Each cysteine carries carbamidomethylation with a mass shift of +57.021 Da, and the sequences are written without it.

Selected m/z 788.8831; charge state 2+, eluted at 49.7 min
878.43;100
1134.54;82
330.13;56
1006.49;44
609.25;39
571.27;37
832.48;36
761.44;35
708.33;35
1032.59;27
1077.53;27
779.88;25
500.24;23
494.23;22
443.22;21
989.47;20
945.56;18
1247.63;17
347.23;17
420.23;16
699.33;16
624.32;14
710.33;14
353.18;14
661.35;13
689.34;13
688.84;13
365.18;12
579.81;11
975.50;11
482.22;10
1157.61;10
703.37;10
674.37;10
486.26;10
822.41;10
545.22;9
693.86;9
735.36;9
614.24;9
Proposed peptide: AEELGAQGLVDESMK (confident, 99%)
PTMs: none; Elemental formula: C65H109N17O26S; Calculated mass: 1575.7450 Da; Mass error: +4.2 ppm; Intensity explained: 68%; Bonds covered: 10 of 14; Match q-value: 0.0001; Observed mass: 1575.752 Da
Labelled peaks:
b(3)+	330.13
y(3)+	365.18
b(4)+	443.22
b(5)-H2O+	482.22
y(4)+	494.23
b(5)+	500.24
b(6)+	571.27
y(5)+	609.25
y(12)++	624.32
y(13)++	688.84
y(13)++ isotope	689.34
b(7)+	699.33
y(6)+	708.33
p-H2O++	779.88
y(8)+	878.43
y(9)-NH3+	989.47
y(9)+	1006.49
y(10)+	1077.53
y(11)+	1134.54
y(12)+	1247.63

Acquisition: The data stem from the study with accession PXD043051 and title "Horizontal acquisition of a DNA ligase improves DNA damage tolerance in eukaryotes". Organism(s): Adineta vaga. The sample: material: whole animal soluble protein extract. Protease for the digest: trypsin. The spectra were recorded on timsTOF Pro.